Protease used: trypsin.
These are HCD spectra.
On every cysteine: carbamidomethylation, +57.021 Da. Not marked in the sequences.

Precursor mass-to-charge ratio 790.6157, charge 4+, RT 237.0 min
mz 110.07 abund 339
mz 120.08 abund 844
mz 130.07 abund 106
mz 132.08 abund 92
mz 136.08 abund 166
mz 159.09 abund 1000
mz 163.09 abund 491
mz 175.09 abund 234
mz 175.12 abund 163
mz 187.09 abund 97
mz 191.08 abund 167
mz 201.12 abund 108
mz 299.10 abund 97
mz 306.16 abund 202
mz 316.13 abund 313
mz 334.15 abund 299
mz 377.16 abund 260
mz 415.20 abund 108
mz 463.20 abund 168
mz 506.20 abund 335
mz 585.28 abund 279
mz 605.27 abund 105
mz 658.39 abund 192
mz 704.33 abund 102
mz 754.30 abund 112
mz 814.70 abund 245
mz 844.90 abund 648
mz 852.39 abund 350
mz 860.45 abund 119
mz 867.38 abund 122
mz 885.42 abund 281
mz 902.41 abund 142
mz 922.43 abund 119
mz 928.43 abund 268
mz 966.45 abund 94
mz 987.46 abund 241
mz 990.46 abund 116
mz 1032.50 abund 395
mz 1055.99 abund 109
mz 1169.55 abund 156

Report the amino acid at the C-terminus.
Arginine (R)

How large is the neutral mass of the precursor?
(m/z − 1.00728) × 4 = 3158.434 Da.

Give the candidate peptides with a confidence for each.
[+43.0058]-FWEVISDEHGIDPTGTYHGDSDLQLER
Match probability: 99%

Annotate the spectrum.
110.07 immonium H | 120.08 immonium F | 136.08 immonium Y | 159.09 immonium W | 163.09 a1 | 175.12 y1 | 191.08 b1 | 201.12 internal IS | 316.13 internal WE | 377.16 b2 | 415.20 internal WEV | 506.20 b3 | 585.28 y10²⁺ | 605.27 b4 | 658.39 y5 | 704.33 y19³⁺ | 814.70 y22³⁺ | 844.90 y15²⁺ | 852.39 y23³⁺ | 860.45 y7 | 885.42 y24³⁺ | 902.41 y16²⁺ | 928.43 y25³⁺ | 987.46 y18²⁺ | 990.46 y26³⁺ | 1032.50 y9 | 1055.99 y19²⁺ | 1169.55 y10

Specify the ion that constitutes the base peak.
The signal at m/z 159.09 corresponds to immonium W, namely the immonium ion of tryptophan.